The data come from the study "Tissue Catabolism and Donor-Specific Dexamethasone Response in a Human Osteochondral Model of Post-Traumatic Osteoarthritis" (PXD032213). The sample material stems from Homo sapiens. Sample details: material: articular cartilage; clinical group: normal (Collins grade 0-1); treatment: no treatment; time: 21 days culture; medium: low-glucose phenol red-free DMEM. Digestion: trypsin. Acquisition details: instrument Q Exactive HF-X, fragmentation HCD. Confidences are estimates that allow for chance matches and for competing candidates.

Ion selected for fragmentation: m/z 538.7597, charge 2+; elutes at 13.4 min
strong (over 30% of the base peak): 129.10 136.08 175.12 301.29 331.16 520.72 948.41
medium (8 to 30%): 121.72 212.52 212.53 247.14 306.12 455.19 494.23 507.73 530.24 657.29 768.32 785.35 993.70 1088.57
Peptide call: KYQYYSN(-nh3)K
Confidence: 70%
Alternatives: n/a
Annotated peaks: y1-H2O 129.10, imm. Y 136.08, y3 331.16, int YQY 455.19, y4 494.23, precursor-NH3²⁺ 530.24, y5 657.29, y6-NH3 768.32, y6 785.35, y7 948.41